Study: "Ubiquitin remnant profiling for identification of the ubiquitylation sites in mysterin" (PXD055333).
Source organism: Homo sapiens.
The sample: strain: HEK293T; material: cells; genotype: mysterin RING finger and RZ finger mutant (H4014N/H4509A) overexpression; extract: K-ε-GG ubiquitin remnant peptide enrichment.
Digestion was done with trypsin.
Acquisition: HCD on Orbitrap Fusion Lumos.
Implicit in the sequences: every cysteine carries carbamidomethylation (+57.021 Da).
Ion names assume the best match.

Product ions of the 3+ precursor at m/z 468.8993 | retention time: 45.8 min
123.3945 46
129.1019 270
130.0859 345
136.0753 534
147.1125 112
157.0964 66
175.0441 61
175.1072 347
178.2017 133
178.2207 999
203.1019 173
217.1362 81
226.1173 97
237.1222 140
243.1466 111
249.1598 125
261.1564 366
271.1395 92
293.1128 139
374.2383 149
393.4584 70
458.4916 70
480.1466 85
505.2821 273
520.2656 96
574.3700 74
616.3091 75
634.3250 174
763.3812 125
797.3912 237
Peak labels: 147.1125 [y1]; 261.1564 [y2]; 374.2383 [y3]; 505.2821 [y4]; 634.3250 [y5]; 797.3912 [y6]; 520.2656 [y7++]; 203.1019 [b2]; 129.1019 [y1-H2O]; 130.0859 [y1-NH3]; 243.1466 [y2-H2O]; 616.3091 [y5-H2O]; 175.1072 [a2]; 293.1128 [internal YE]; 136.0753 [immonium Y]
Ranked matches:
1. TTYK[GG]YEMINK (secure, 99%)
Mods: a diglycine remnant of ubiquitin on K4
Calculated mass: 1403.6755 Da
Backbone bonds with an ion: 8 of 9
Protein: Eukaryotic translation initiation factor 3 subunit L (EIF3L, Q9Y262)
Species: Homo sapiens
Neutral mass: 1403.676 Da